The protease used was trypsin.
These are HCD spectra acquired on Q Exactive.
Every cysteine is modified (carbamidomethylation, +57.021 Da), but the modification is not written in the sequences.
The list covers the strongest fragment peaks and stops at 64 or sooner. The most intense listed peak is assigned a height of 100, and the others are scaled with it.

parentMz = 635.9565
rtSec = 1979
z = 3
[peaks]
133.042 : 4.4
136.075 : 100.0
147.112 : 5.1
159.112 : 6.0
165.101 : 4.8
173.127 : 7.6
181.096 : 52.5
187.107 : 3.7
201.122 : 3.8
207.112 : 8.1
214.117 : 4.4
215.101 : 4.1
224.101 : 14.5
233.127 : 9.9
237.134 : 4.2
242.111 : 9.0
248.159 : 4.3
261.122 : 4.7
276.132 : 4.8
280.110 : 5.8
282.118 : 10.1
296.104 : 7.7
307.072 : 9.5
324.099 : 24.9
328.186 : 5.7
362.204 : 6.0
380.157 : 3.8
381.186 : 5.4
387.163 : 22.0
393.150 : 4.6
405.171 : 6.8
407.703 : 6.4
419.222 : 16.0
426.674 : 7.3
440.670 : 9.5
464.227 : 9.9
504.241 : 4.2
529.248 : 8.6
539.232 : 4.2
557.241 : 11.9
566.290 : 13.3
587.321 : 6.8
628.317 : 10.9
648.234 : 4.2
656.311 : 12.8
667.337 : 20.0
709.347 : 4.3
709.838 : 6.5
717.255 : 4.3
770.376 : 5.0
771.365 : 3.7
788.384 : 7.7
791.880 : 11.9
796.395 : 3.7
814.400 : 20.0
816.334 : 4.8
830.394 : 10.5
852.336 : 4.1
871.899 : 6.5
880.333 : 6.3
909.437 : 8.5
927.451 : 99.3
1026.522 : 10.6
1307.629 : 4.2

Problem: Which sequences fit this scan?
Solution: {"YCFQGSHVPYTFGGGTK": 0.99}

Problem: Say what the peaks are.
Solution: immonium Y (136.075), y9 (927.451), b2 (324.099), y7 (667.337), y5 (419.222), y6 (566.290), y15 2+ (791.880), y10 (1026.522), y8 (830.394), int GSH (282.118), y9 2+ (464.227), int PY-CO (233.127), b7 2+ (440.670), y9-H2O (909.437), a2 (296.104), y14-NH3 2+ (709.838), y16 2+ (871.899), b7 (880.333), y4 (362.204), int GSHV (381.186), y1 (147.112), int FQ (276.132), int PY (261.122), immonium C(cam) (133.042), y2 (248.159), y14-H2O 2+ (709.347), y13 (1307.629), int HV (237.134), a7 (852.336)

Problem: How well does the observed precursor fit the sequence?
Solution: theoretical_mz=635.9578; error=-2.0 ppm.